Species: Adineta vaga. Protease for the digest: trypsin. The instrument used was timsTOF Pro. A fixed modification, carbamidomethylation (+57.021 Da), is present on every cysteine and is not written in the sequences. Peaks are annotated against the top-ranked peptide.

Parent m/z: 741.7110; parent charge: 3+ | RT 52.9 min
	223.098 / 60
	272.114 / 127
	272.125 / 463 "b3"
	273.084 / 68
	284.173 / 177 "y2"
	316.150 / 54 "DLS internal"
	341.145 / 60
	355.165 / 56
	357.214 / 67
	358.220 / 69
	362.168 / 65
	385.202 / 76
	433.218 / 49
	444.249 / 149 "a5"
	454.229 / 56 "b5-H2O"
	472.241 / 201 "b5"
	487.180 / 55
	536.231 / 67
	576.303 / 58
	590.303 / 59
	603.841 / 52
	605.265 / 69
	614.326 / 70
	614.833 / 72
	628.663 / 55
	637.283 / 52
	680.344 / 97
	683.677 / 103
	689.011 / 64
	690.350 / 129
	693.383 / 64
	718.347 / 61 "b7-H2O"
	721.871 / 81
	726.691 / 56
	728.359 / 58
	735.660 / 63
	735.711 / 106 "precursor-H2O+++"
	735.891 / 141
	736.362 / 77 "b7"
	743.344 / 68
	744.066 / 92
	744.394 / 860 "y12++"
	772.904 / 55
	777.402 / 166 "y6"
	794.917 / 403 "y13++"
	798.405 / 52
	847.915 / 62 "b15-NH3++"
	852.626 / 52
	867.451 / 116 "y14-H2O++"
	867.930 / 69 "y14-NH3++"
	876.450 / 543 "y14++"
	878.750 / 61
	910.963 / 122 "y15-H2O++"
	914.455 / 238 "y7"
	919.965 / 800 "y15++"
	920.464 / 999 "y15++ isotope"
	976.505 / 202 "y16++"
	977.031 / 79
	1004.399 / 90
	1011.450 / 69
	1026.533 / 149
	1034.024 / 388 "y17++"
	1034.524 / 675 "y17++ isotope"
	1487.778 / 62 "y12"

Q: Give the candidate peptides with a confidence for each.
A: GVDLSYTPYTIVHHQLDHK (0.99)

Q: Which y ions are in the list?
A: y2, y6, y7, y12, y13, y14, y15, y16 and y17.